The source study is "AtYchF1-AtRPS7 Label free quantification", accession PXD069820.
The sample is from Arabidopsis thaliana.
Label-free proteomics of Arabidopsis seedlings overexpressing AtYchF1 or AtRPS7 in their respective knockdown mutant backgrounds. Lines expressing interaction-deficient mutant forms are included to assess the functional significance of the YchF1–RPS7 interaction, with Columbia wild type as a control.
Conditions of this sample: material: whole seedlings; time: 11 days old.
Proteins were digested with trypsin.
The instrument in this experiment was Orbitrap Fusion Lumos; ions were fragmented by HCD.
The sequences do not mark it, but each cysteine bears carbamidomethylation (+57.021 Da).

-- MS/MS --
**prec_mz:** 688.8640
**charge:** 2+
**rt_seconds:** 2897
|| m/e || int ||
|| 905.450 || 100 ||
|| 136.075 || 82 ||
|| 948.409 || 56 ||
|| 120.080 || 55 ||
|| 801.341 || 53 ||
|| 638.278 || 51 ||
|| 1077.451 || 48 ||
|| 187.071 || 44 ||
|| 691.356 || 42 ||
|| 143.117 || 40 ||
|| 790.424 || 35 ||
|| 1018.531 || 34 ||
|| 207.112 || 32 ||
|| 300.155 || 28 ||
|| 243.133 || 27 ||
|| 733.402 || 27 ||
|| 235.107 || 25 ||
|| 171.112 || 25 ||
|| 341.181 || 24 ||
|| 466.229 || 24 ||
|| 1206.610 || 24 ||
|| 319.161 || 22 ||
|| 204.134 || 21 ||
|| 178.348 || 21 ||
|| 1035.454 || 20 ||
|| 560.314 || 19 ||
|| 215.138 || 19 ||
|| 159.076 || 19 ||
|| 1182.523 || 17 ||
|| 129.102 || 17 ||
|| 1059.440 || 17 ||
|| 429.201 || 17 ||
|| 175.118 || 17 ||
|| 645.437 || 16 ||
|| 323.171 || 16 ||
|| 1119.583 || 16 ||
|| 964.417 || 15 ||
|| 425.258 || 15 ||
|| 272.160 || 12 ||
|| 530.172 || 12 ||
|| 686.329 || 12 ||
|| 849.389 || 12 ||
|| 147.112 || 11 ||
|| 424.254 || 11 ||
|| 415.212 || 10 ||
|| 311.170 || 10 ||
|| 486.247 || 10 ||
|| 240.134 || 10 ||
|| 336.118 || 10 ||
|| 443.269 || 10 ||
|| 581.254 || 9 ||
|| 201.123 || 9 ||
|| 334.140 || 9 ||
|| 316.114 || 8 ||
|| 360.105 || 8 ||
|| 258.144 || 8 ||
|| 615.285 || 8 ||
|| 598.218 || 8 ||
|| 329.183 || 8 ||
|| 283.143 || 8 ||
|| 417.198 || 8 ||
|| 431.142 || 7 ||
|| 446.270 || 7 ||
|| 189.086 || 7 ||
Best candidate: GISTIDVMNSIAR (confidence 99%)
Modified residues: none; Formula: C57H101N17O20S; Error: +0.4 ppm; Bonds covered: 9 of 12; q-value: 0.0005; Termini: one end was not made by the enzyme
Peak annotations:
175.118	y1
446.270	y4
560.314	y5
691.356	y6
790.424	y7
905.450	y8
1018.531	y9
1119.583	y10
1206.610	y11
171.112	b2
258.144	b3
240.134	b3-H2O
341.181	b4-H2O
143.117	a2
272.160	int. SIA
417.198	int. STID